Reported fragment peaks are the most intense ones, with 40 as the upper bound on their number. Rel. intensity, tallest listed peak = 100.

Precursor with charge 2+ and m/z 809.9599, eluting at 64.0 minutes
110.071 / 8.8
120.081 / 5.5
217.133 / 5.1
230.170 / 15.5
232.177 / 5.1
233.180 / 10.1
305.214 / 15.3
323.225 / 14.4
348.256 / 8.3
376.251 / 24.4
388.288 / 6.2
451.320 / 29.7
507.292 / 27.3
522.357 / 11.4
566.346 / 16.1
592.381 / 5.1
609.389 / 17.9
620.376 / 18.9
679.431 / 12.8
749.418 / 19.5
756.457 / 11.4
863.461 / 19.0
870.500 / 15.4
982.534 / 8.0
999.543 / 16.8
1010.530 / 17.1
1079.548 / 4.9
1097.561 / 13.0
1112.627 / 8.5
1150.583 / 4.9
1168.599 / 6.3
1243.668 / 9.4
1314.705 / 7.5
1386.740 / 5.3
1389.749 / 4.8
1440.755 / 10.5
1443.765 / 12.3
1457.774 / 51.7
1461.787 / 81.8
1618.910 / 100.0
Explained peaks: {"451.320": "y1", "522.357": "y2", "609.389": "y3", "756.457": "y4", "870.500": "y5", "999.543": "y6", "1112.627": "y7", "1243.668": "y8", "376.251": "b1", "507.292": "b2", "620.376": "b3", "749.418": "b4", "863.461": "b5", "1010.530": "b6", "1097.561": "b7", "1168.599": "b8", "1079.548": "b7-18", "1150.583": "b8-18", "348.256": "a1", "592.381": "a3", "982.534": "a6", "1618.910": "prec", "120.081": "imm F", "305.214": "cleaved tag"}
Candidates:
  [TMTpro]-AMIENFSAK[TMTpro] - almost certain, 99%
Explained intensity: 61%
Cleavages seen: 8 of 8
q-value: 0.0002
Order not shown by the fragments: none

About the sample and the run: The sample is from Rattus norvegicus. Sample conditions: material: hippocampus; time: aged (70 weeks old at start); tmt mix: ethanol gavage and water gavage rats; fraction: 10. The protein sample was treated with trypsin for digestion. What were the spectra measured on? Q Exactive HF.